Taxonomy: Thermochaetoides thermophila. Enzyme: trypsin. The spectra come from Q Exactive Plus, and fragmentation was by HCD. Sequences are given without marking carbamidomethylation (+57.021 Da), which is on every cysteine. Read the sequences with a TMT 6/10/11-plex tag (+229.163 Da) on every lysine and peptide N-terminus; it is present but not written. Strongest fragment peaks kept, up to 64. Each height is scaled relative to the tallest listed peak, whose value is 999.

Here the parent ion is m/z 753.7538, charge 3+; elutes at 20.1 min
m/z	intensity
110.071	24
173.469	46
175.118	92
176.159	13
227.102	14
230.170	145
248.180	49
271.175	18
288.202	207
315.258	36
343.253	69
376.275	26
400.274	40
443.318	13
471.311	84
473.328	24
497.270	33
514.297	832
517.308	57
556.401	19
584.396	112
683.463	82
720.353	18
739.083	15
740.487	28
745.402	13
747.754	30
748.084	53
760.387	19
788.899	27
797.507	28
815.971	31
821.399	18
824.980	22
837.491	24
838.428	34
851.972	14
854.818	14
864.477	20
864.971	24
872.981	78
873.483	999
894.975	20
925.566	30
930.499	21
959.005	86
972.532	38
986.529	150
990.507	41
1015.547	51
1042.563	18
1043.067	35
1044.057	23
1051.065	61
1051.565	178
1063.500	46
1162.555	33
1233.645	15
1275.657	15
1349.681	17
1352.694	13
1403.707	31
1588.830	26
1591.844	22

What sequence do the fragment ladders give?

The neutral mass of the precursor (m/z 753.7538, 3+) is 2258.240 Da.

y series, read from the C-terminus, beginning at water plus a proton (19.018):
y1 175.118: +156.100 = R
y2 288.202: +113.084 = L/I
y4 514.297: +226.095 = a gap consistent with E + P
y(n) 1233.645: +719.348 = a gap of unknown composition
Last y -> MH+ (whole peptide): 1025.60 = a gap of unknown composition

Here is the b series, read from the N-terminus and starting from a proton (1.007):
b1 343.253: +342.246 = L/I with the terminal +229.16
b2 400.274: +57.021 = G
b3 471.311: +71.037 = A
b4 584.396: +113.085 = L/I
b5 683.463: +99.067 = V
b6 740.487: +57.024 = G
b7 797.507: +57.020 = G
b8 925.566: +128.059 = Q

Across the two ladders, b 925.566 to the complement of y 1233.645: 101.04 = T

Partial sequence: LGALVGGQT[gap 719.348][gap 226.095]LR. L is written for L/I.

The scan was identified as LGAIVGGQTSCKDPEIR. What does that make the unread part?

The gap of 719.348 is SC(+57.02)K(+229.16)D, calculated 719.348.
The gap of 226.095 is PE, calculated 226.095.
Whole peptide: calculated 2258.246 Da, measured 2258.240.

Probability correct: 99%
Interpreted peaks: 175.118 (y1), 227.102 (int PE), 230.170 (cleaved tag), 271.175 (y2-NH3), 288.202 (y2), 315.258 (a1), 343.253 (b1), 400.274 (b2), 443.318 (a3), 471.311 (b3), 497.270 (y4-NH3), 514.297 (y4), 556.401 (a4), 584.396 (b4), 683.463 (b5), 720.353 (int SCKD), 740.487 (b6), 747.754 (p-H2O+++), 748.084 (p-NH3+++), 760.387 (y11++), 788.899 (y12++), 797.507 (b7), 815.971 (b12++), 838.428 (y13++), 864.477 (b13-H2O++), 864.971 (b13-NH3++), 873.483 (b13++), 894.975 (y14++), 925.566 (b8), 930.499 (y15++), 959.005 (y16++), 986.529 (b15++), 1043.067 (b16++), 1233.645 (y8)